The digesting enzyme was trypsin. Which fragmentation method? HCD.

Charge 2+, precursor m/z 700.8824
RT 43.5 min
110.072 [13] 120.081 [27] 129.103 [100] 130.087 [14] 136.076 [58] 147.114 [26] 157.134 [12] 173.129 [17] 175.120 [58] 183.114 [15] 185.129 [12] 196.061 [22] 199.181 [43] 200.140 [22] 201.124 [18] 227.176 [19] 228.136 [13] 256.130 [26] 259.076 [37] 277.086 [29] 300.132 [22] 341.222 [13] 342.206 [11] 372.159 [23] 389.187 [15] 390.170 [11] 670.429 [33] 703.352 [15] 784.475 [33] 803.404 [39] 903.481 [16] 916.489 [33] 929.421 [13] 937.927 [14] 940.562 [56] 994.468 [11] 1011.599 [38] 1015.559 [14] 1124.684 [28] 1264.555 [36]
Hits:
1. EM(ox)LAGVNPVVISR (confidence 99%)
Molecular formula: C60H105N17O19S
Explained intensity: 37%
Backbone bonds with an ion: 6 of 12
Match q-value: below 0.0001
Measured neutral mass: 1399.750 Da
Order taken from the database: E1-M2, G5-V6, P8-S12
Explained peaks: 175.120 [y1]; 670.429 [y6]; 784.475 [y7]; 940.562 [y9]; 1011.599 [y10]; 1124.684 [y11]; 277.086 [b2]; 390.170 [b3]; 259.076 [b2-H2O]; 372.159 [b3-H2O]; 228.136 [int AGV]; 341.222 [int LAGV]; 389.187 [int M(ox)LAG]